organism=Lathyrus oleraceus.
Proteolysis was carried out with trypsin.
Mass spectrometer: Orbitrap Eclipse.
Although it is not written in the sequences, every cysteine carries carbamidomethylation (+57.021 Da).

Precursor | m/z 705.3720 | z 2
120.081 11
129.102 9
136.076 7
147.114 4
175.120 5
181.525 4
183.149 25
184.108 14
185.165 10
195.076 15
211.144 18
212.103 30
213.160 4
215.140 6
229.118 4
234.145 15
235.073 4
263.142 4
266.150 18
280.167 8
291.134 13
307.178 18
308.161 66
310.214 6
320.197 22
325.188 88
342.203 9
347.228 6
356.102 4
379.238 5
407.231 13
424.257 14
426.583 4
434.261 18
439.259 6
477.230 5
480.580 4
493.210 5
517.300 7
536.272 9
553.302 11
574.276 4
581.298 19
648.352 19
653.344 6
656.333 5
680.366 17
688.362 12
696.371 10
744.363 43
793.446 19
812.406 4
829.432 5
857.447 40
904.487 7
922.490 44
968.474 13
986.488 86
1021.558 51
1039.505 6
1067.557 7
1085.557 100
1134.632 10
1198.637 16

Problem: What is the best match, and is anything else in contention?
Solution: NPIVELYM[Oxidation]SLSK
Match confidence: 99%

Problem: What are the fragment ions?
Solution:
- 147.11: y1
- 234.15: y2
- 347.23: y3
- 434.26: y4
- 581.30: y5
- 744.36: y6
- 857.45: y7
- 986.49: y8
- 1085.56: y9
- 1198.64: y10
- 648.35: y11²⁺
- 212.10: b2
- 325.19: b3
- 424.26: b4
- 553.30: b5
- 129.10: y1-H2O
- 517.30: y5-CH4SO
- 680.37: y6-CH4SO
- 793.45: y7-CH4SO
- 922.49: y8-CH4SO
- 968.47: y8-H2O
- 1021.56: y9-CH4SO
- 1067.56: y9-H2O
- 195.08: b2-NH3
- 307.18: b3-H2O
- 308.16: b3-NH3
- 407.23: b4-NH3
- 536.27: b5-NH3
- 184.11: a2
- 696.37: parent-H2O²⁺
- 183.15: int PI-CO
- 185.17: int IV-CO
- 211.14: int PI
- 213.16: int IV
- 229.12: int VE
- 235.07: int M[Oxidation]S
- 310.21: int PIV
- 342.20: int IVE
- 439.26: int PIVE
- 136.08: immonium Y